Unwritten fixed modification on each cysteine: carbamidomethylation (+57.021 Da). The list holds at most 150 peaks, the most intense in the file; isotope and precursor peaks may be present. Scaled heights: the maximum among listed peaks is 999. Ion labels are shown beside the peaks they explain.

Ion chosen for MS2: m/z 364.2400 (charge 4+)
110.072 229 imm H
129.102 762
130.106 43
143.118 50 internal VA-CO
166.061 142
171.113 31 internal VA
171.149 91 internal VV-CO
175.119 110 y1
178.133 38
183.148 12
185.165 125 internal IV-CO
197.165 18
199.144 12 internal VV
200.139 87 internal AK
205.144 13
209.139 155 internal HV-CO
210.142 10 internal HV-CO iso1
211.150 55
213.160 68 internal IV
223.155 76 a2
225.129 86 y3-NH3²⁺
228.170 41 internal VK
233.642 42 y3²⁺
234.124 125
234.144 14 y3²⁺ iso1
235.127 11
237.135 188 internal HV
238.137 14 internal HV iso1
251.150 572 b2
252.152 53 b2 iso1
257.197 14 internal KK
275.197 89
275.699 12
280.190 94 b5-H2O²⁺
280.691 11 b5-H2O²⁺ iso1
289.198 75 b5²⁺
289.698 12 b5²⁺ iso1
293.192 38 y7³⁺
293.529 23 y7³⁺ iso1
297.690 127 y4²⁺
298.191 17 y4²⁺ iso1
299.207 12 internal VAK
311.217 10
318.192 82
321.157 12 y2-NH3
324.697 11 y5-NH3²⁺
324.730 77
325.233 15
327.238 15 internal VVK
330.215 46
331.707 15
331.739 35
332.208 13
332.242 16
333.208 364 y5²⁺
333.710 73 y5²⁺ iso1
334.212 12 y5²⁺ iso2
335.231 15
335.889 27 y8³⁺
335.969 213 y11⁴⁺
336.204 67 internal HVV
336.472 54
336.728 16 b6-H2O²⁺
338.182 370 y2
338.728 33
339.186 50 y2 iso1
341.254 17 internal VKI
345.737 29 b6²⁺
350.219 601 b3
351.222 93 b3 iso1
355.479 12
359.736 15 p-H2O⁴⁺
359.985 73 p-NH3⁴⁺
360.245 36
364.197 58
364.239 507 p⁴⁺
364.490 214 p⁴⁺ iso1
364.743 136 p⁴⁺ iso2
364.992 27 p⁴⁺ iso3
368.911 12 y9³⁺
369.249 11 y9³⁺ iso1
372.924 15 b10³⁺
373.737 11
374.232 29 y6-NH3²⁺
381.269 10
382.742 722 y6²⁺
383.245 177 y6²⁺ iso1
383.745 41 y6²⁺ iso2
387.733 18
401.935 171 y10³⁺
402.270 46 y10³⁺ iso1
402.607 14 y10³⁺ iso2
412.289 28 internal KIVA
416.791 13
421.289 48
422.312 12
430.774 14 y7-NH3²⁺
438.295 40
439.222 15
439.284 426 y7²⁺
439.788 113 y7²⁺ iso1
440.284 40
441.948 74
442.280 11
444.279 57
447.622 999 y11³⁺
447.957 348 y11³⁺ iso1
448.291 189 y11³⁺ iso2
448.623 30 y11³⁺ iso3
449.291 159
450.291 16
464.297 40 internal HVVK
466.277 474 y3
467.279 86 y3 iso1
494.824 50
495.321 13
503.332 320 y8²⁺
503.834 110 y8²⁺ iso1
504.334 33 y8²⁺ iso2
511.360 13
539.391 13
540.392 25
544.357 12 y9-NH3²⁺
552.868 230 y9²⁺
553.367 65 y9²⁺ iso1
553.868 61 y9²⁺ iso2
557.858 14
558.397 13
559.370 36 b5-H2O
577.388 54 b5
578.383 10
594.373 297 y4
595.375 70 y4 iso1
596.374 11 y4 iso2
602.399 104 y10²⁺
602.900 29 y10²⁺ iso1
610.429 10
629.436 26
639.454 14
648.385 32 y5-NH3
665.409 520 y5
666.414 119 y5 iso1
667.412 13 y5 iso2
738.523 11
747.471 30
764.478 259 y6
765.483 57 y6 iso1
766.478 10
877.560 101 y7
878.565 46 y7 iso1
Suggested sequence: LHVVKIVAKKYR (prob. 0.99)
Formula: C69H120N20O14
Theoretical neutral mass: 1452.9293 Da
Mass error: +1.1 ppm
Share of listed intensity explained: 82%
Source protein: Chloride intracellular channel protein 5 (CLIC5, Q9NZA1)
Residues: 351-362
Protein's organism: Homo sapiens
Neutral mass: 1452.931 Da

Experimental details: The origin of the sample is Homo sapiens. Proteins were digested with trypsin. Fragmentation | HCD.